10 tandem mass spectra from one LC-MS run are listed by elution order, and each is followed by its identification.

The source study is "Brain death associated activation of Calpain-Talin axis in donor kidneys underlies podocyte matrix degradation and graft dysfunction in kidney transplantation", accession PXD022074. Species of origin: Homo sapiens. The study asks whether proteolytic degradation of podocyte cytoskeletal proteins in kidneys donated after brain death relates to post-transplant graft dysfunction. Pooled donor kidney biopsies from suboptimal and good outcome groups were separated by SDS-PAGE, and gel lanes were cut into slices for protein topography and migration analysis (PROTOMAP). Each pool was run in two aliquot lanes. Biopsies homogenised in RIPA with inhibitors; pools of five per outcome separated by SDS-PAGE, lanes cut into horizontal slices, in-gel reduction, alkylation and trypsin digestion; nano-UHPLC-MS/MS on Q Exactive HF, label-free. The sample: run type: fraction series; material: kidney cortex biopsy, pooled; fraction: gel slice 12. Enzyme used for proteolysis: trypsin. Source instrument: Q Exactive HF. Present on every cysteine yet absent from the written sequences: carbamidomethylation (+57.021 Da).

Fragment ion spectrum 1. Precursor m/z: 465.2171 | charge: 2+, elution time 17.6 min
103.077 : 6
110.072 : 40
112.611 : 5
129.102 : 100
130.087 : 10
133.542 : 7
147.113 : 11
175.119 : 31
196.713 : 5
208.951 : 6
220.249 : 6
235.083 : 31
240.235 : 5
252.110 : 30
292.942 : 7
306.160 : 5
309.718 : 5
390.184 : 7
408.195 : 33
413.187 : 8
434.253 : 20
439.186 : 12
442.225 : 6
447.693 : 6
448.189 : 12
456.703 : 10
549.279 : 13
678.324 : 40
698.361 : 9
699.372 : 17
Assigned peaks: 175.12 (y1 +R), 306.16 (y2 +M), 434.25 (y3 +K), 549.28 (y4 +D), 678.32 (y5 +E), 408.20 (y6^2+ +H), 252.11 (b2 +NH), 235.08 (b2-NH3), 456.70 (precursor-NH3^2+), 110.07 (Imm-H)
Plausible peptides:
* NHEDKMR, secure
Modifications: none
Molecular formula: C36H60N14O13S
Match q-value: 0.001

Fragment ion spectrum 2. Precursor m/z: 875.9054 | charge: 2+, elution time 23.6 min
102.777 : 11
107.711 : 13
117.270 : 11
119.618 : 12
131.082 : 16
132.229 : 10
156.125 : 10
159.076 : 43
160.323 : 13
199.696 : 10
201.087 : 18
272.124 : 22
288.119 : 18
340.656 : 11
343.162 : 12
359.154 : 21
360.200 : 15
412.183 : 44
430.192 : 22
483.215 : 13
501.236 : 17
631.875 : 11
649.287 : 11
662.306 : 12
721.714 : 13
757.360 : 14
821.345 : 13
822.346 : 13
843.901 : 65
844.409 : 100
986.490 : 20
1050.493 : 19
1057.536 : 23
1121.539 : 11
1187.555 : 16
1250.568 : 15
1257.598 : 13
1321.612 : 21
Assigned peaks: 360.20 (y4), 821.35 (y8), 1050.49 (y10 +TK), 1121.54 (y11 +A), 1250.57 (y12 +E), 1321.61 (y13 +A), 159.08 (b2 +SA), 288.12 (b3 +E), 359.15 (b4 +A), 430.19 (b5 +A), 501.24 (b6 +A), 757.36 (y8-CH4SO), 1057.54 (y11-CH4SO), 412.18 (b5-H2O), 483.22 (b6-H2O), 131.08 (a2), 843.90 (precursor-CH4SO^2+), 272.12 (internal AEA), 343.16 (internal AEAA), 822.35 (y8 13C), 844.41 (precursor-CH4SO^2+ 13C)
Plausible peptides:
* SAEAAAEATKNM(ox)EAGAGR, secure
Modifications: oxidation on M12
Molecular formula: C68H115N23O29S
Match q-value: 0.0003

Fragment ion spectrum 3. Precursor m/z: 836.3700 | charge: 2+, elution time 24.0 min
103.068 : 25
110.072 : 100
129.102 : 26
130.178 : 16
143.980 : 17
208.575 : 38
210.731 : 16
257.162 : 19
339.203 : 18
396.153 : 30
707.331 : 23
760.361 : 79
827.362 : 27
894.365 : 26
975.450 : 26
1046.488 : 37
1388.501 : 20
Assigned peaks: 760.36 (y7), 975.45 (y10 +GSA), 1046.49 (y11 +A), 396.15 (b3 +EEH), 129.10 (y1-H2O), 257.16 (y2-H2O), 827.36 (precursor-H2O^2+), 110.07 (Imm-H)
Plausible peptides:
* EEHTEAGSAPEMGAQK, probable
Modifications: none
Molecular formula: C67H106N20O28S
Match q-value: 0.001

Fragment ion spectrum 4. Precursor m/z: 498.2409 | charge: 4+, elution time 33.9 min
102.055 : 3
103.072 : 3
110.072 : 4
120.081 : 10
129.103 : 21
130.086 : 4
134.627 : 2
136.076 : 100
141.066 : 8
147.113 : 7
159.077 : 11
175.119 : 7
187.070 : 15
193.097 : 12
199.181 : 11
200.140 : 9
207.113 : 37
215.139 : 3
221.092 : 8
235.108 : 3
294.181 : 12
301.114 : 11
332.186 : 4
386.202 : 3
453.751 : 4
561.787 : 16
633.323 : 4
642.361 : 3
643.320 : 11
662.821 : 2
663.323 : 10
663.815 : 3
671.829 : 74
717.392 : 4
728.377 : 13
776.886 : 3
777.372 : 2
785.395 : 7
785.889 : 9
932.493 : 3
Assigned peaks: 175.12 (y1 +R), 332.19 (y5^2+), 453.75 (y7^2+ +KD), 561.79 (y9^2+ +SE), 643.32 (y10^2+ +Y), 671.83 (y11^2+ +G), 728.38 (y12^2+ +I), 785.40 (y13^2+ +N), 235.11 (b2 +AY), 662.82 (y11-H2O^2+), 663.32 (y11-NH3^2+), 776.89 (y13-NH3^2+), 207.11 (a2), 159.08 (internal GE-CO), 187.07 (internal GE), 193.10 (internal YG-CO), 221.09 (internal YG), 301.11 (internal GEN), 102.06 (Imm-E), 120.08 (Imm-F), 136.08 (Imm-Y)
Plausible peptides:
* AYGENIGYSEKDRFQGR, secure
Modifications: none
Molecular formula: C86H128N26O29
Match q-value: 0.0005

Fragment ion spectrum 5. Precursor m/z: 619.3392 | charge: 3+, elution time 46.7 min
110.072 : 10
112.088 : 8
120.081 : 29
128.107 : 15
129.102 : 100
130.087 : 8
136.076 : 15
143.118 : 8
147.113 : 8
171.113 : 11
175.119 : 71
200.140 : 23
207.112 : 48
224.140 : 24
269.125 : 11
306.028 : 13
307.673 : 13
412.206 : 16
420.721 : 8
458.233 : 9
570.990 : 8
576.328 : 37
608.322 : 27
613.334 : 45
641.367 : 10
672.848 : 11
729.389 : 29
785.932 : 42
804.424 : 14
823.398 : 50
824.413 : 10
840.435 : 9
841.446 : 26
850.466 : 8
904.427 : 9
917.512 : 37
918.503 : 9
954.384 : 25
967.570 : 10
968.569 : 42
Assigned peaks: 175.12 (y1 +R), 458.23 (y4 +GPE), 307.67 (y5^2+ +R), 840.44 (y7 +PE), 420.72 (y7^2+), 608.32 (y10^2+ +YLV), 672.85 (y11^2+ +E), 729.39 (y12^2+ +I), 785.93 (y13^2+ +I), 576.33 (y14^3+ +R), 641.37 (b5), 804.42 (b6 +Y), 917.51 (b7 +L), 841.45 (b14^2+), 823.40 (y7-NH3), 412.21 (y7-NH3^2+), 269.13 (b2-NH3), 613.33 (precursor-H2O^3+), 112.09 (Imm-R-NH3), 136.08 (Imm-Y)
Plausible peptides:
* ERIIEYLVPERGPER, secure
Modifications: none
Molecular formula: C82H134N24O25
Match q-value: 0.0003

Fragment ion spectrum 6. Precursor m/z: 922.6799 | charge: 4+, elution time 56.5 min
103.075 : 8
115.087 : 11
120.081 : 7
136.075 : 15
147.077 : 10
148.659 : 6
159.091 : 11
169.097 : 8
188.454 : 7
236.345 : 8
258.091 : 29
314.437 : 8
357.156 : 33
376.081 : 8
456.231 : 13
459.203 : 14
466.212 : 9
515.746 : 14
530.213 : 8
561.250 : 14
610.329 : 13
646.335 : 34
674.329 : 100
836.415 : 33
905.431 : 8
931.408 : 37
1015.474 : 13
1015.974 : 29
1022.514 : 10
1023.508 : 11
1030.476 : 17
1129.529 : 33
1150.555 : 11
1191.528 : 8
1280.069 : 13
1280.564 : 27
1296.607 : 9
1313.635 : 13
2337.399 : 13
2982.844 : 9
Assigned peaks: 836.42 (y7), 1022.51 (y9 +VS), 1150.56 (y10 +Q), 1313.64 (y11 +Y), 1015.47 (y17^2+), 1280.07 (y22^2+), 561.25 (b5), 674.33 (b6 +I), 931.41 (b8 +PC), 466.21 (b8^2+), 1030.48 (b9 +V), 515.75 (b9^2+), 1129.53 (b10 +V), 905.43 (y8-H2O), 1296.61 (y11-NH3), 610.33 (b6-CH4SO), 646.34 (a6), 258.09 (internal PC), 357.16 (internal PCV), 120.08 (Imm-F), 136.08 (Imm-Y), 159.09 (Imm-W), 1015.97 (y17^2+ 13C), 1023.51 (y9 13C), 1280.56 (y22^2+ 13C)
Plausible peptides:
* GRM(ox)EAIPCVVGDEEVWTSDVQYQVSPFNHGHK, probable
Modifications: oxidation on M3
Molecular formula: C160H239N45O52S2
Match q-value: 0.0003

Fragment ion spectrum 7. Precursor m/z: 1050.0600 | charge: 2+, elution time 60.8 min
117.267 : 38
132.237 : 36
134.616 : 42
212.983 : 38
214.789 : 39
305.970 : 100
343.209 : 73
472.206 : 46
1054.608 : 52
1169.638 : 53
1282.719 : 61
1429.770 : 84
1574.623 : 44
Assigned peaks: 343.21 (y3 +PAR), 1054.61 (y10), 1169.64 (y11 +D), 1282.72 (y12 +L), 1429.77 (y13 +F), 472.21 (b5)
Plausible peptides:
* ASPSEVVFLDDIGANLKPAR, probable
Modifications: none
Molecular formula: C93H151N25O30
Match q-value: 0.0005

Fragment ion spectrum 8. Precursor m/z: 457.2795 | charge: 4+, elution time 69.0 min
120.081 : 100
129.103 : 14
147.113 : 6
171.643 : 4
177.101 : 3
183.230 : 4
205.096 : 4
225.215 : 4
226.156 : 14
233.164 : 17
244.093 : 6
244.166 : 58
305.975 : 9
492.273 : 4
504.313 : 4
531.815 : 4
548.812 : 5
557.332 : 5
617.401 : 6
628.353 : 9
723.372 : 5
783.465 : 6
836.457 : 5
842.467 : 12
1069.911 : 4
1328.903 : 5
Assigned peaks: 147.11 (y1 +K), 244.17 (y2 +P), 504.31 (y4 +FL), 617.40 (y5 +L), 783.47 (y14^2+), 492.27 (b9^2+), 548.81 (b10^2+ +I), 129.10 (y1-H2O), 226.16 (y2-H2O), 233.16 (a2), 177.10 (internal FG-CO), 205.10 (internal FG), 244.09 (internal GGE), 120.08 (Imm-F)
Plausible peptides:
* IFGGEIKTHILLFLPK, probable
Modifications: none
Molecular formula: C90H144N20O20
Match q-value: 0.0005

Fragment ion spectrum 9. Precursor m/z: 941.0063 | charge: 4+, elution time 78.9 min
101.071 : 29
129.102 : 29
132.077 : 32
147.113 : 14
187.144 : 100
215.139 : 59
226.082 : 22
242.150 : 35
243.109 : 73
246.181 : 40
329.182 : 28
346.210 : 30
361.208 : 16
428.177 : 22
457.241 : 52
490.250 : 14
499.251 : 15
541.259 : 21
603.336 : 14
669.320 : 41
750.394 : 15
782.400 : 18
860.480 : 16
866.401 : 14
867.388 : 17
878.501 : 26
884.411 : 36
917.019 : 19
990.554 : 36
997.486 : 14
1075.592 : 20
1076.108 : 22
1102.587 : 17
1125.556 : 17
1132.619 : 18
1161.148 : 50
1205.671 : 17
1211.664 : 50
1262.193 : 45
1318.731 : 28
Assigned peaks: 147.11 (y1 +K), 246.18 (y2 +V), 361.21 (y3 +D), 490.25 (y4 +E), 603.34 (y5 +L), 750.39 (y6 +F), 878.50 (y7 +K), 1205.67 (y10 +LVD), 860.48 (y15^2+), 917.02 (y16^2+ +L), 990.55 (y17^2+ +F), 1132.62 (y20^2+ +NGL), 1161.15 (y21^2+ +G), 1211.66 (y22^2+ +T), 1262.19 (y23^2+ +T), 1318.73 (y24^2+ +L), 215.14 (b2 +TL), 329.18 (b3 +N), 457.24 (b4 +Q), 669.32 (b6 +PD), 884.41 (b8 +SQ), 997.49 (b9 +L), 1125.56 (b10 +Q), 129.10 (y1-H2O), 866.40 (b8-H2O), 867.39 (b8-NH3), 187.14 (a2), 242.15 (internal QL), 243.11 (internal NQ), 428.18 (internal QPDS), 541.26 (internal PDSQL), 101.07 (Imm-Q)
Plausible peptides:
* TLNQPDSQLQLTTGNGLFLSEGLKLVDKFLEDVK, secure
Modifications: none
Molecular formula: C168H274N42O55
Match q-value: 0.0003

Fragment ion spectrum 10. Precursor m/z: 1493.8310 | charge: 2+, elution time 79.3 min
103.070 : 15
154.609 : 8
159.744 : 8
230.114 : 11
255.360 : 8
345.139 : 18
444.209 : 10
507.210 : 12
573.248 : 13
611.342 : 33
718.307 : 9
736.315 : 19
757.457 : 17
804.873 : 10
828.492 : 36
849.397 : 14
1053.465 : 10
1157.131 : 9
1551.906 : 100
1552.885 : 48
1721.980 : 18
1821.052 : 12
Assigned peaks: 757.46 (y7), 828.49 (y8 +A), 1551.91 (y15), 1821.05 (y18 +VGI), 230.11 (b2 +TQ), 345.14 (b3 +D), 444.21 (b4 +V), 573.25 (b5 +E), 736.32 (b6 +Y), 849.40 (b7 +I), 718.31 (b6-H2O), 507.21 (internal DVEY), 611.34 (internal PVTEIA)
Plausible peptides:
* TQDVEYIFGIVGIPVTEIAIAAQQLGIK, probable
Modifications: none
Molecular formula: C138H224N32O41
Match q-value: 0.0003